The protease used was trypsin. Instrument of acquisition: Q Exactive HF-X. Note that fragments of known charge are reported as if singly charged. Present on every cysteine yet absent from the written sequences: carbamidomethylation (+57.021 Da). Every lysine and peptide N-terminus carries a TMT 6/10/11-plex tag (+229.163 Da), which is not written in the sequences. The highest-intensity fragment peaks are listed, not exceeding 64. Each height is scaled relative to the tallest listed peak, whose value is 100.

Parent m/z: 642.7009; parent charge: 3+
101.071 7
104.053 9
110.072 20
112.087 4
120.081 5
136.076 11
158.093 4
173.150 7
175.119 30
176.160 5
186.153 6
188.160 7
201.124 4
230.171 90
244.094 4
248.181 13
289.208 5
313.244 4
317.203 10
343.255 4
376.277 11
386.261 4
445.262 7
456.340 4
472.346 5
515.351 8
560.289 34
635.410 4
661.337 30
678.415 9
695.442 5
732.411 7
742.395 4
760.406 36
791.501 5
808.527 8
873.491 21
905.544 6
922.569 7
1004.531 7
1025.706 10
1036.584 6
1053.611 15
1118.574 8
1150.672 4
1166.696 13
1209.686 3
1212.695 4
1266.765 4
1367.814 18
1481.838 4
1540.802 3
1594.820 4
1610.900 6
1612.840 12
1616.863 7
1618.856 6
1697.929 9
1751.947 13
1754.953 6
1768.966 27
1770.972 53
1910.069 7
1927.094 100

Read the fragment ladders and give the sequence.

A precursor at m/z 642.7009 with charge 3+ means a neutral mass of 1925.081 Da.

Here is the y series, read from the C-terminus and starting from water plus a proton (19.018):
y1 175.119: +156.101 = R
y3 695.442: +520.323 = possibly K(+229.16) + Y (order not shown)
y4 808.527: +113.085 = L/I
y5 922.569: +114.042 = N
y6 1053.611: +131.042 = M
y7 1166.696: +113.085 = L/I
y? 1481.838: +315.142 = an unassigned stretch
Mass difference, last y ion to MH+: 444.25 = possibly N + T, or Q + S, after taking off the terminal +229.16 (order not shown)

b ladder (N-terminus first), start = proton (1.007):
b1 317.203: +316.196 = S with the terminal +229.16
b2 445.262: +128.059 = Q
b3 560.289: +115.027 = D
b4 661.337: +101.048 = T
b5 760.406: +99.069 = V
b6 873.491: +113.085 = L/I
b7 1004.531: +131.040 = M
b8 1118.574: +114.043 = N

Together the steps give SQDTVLMNL[520.323]R, with each open stretch written as its mass. Leu and Ile weigh the same, so both are written L.

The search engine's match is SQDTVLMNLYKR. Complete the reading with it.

520.323 Da is YK(tmt), whose residues add up to 520.321.
The peptide's calculated mass is 1925.081 Da.

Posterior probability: 0.99
Peaks accounted for: 175.119 = y1 | 695.442 = y3 | 808.527 = y4 | 922.569 = y5 | 1053.611 = y6 | 1166.696 = y7 | 1481.838 = y10 | 317.203 = b1 | 445.262 = b2 | 560.289 = b3 | 661.337 = b4 | 760.406 = b5 | 873.491 = b6 | 1004.531 = b7 | 1118.574 = b8 | 158.093 = y1-NH3 | 515.351 = y2-NH3 | 678.415 = y3-NH3 | 791.501 = y4-NH3 | 905.544 = y5-NH3 | 1036.584 = y6-NH3 | 732.411 = y10-H2O 2+ | 742.395 = b5-H2O | 289.208 = a1 | 101.071 = imm(Q) | 104.053 = imm(M) | 112.087 = imm(R-NH3) | 136.076 = imm(Y) | 230.171 = intact tag